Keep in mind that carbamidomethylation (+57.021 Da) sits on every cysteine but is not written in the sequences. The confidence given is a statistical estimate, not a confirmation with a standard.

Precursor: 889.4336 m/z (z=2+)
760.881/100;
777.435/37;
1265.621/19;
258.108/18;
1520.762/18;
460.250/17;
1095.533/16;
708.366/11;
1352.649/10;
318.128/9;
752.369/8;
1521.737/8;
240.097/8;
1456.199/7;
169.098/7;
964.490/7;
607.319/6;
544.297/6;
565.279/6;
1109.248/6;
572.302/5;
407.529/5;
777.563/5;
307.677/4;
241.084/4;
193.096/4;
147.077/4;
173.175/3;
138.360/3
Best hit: EQPASGLMQQTFGQQK - secure, 99%
Intensity explained: 69%
Bonds covered: 8 of 15
Order not shown by the fragments: E1-Q2, P3-A4, G6-L7, G13-K16
Peak assignments: [(460.250, "y4"), (607.319, "y5 +F"), (708.366, "y6 +T"), (964.490, "y8 +QQ"), (1095.533, "y9 +M"), (1265.621, "y11 +GL"), (1352.649, "y12 +S"), (1520.762, "y14 +PA"), (760.881, "y14++"), (258.108, "b2 +EQ"), (752.369, "y14-NH3++"), (240.097, "b2-H2O"), (241.084, "b2-NH3"), (169.098, "internal PA")]

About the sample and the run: The sample analysed here came from Homo sapiens. Fragmentation type: HCD.